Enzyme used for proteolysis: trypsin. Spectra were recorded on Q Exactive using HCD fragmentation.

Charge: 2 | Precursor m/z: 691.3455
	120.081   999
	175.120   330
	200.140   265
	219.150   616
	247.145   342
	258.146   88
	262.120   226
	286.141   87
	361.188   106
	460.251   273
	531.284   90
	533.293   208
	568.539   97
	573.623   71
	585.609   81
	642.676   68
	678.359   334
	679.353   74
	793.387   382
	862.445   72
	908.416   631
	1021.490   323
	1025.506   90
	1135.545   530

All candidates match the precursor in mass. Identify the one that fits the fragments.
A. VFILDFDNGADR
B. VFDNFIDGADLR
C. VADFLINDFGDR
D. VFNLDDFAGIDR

It's D: VFNLDDFAGIDR. b and y ions matched: 5 for A, 5 for B, 2 for C and 10 for D.

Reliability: 0.99
Interpreted peaks: immonium F 120.08, y1 175.12, a2 219.15, b2 247.15, internal FN 262.12, internal GID 286.14, b3 361.19, y4 460.25, y5 531.28, y6 678.36, y7 793.39, y8 908.42, y9 1021.49, y10 1135.55